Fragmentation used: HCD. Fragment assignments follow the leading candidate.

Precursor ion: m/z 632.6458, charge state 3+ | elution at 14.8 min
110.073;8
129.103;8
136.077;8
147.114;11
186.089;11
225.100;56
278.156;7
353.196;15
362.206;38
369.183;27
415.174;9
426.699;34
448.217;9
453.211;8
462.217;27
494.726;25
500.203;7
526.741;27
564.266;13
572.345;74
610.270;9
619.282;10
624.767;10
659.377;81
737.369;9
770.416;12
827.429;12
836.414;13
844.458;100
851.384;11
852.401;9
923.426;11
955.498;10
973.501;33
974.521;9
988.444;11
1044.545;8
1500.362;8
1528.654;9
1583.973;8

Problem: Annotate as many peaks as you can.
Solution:
110.073	imm. H
129.103	y1-H2O
147.114	y1
186.089	int. GQ
225.100	b2
353.196	b3
362.206	y3
369.183	b7²⁺
426.699	b8²⁺
453.211	b9-H2O²⁺
462.217	b9²⁺
500.203	int. PSAED
526.741	b10²⁺
572.345	y5
610.270	b12-H2O²⁺
619.282	b12²⁺
659.377	y6
737.369	b7
770.416	y7-NH3
827.429	y8-NH3
836.414	y16²⁺
844.458	y8
923.426	b9
955.498	y9-H2O
973.501	y9
1044.545	y10

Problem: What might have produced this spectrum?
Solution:
* SHKPSAEDAEGQSPLSQK (very high, 99%)

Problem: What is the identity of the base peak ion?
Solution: The ion observed at m/z 844.458 is y8. It represents the last 8 residues (GQSPLSQK), charge 1+.

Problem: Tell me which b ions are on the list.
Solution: b2, b3, b7, b8, b9, b10 and b12.